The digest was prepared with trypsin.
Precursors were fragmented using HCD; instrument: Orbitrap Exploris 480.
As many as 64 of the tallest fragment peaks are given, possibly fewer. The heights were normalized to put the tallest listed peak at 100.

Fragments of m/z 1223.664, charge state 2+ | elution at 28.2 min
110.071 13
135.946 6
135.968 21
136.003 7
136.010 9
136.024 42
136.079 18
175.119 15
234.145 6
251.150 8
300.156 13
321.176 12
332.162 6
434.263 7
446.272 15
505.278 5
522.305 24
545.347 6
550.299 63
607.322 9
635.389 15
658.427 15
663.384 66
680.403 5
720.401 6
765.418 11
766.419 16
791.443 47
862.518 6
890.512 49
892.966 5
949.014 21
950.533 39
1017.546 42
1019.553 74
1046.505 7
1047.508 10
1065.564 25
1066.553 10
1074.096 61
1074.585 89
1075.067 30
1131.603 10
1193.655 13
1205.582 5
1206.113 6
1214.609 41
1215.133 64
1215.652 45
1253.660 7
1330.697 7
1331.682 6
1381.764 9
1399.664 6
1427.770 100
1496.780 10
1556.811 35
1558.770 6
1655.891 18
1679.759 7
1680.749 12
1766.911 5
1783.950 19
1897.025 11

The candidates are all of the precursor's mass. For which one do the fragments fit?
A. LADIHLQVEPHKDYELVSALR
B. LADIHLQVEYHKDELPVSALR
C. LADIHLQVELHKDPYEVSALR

Candidate A. Per candidate, the matched b and y ions number 25 for A, 18 for B and 18 for C.

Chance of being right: 99%
Peak labels: 110.07 [immonium H]; 175.12 [y1]; 251.15 [int. IH]; 300.16 [b3]; 446.27 [y4]; 522.31 [a5]; 545.35 [y5]; 550.30 [b5]; 635.39 [a6]; 658.43 [y6]; 663.38 [b6]; 791.44 [b7]; 862.52 [a8]; 890.51 [b8]; 949.01 [y16++]; 950.53 [y8]; 1017.55 [y17++]; 1019.55 [b9]; 1065.56 [y9]; 1074.10 [y18++]; 1131.60 [y19++]; 1193.66 [y10]; 1253.66 [b11]; 1381.76 [b12]; 1427.77 [y12]; 1496.78 [b13]; 1556.81 [y13]; 1655.89 [y14]; 1766.91 [y15-NH3]; 1783.95 [y15]; 1897.03 [y16]